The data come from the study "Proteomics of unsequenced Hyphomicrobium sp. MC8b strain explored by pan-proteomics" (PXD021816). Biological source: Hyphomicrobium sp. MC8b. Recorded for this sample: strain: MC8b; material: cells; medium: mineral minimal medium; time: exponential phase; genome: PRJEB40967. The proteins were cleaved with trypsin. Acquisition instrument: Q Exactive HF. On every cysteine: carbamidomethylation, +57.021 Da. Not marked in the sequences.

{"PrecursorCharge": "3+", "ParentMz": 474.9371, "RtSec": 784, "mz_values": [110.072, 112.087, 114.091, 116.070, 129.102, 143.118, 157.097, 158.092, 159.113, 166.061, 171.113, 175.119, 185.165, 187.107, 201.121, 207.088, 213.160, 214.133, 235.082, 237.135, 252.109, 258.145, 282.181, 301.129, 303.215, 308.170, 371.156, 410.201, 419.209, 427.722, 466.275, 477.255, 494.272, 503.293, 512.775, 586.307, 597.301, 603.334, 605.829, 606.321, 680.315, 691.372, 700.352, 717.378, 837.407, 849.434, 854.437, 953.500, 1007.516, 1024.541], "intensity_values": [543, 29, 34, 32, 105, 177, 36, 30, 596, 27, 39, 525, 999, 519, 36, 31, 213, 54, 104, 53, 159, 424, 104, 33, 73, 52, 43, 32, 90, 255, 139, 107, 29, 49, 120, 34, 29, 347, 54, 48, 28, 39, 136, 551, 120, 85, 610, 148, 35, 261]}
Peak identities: 110.072 (Imm-H); 112.087 (Imm-R-NH3); 143.118 (int(VA-CO)); 158.092 (y_1-NH3); 159.113 (int(SV-CO)); 171.113 (int(VA)); 175.119 (y_1); 185.165 (a_2); 187.107 (int(SV)); 201.121 (int(LS)); 213.160 (b_2); 237.135 (int(VH)); 252.109 (int(HN)); 258.145 (int(SVA)); 282.181 (b_3-H2O); 301.129 (int(HY)); 303.215 (y_2); 308.170 (int(AVH)); 419.209 (y_6-NH3++); 427.722 (y_6++); 466.275 (y_3); 477.255 (y_7++); 512.775 (y_8++); 586.307 (y_4-NH3); 603.334 (y_4); 605.829 (y_10++); 700.352 (y_5-NH3); 717.378 (y_5); 837.407 (y_6-NH3); 854.437 (y_6); 953.500 (y_7); 1007.516 (y_8-NH3); 1024.541 (y_8)
Ranked matches:
- VLSVAVHNHYKR | 99%
Mods: none
Theoretical neutral mass: 1421.7892 Da
Mass error: +0.2 ppm
Bonds covered: 9 of 11
Order not fixed by the main ion series: V1-L2, S3-V4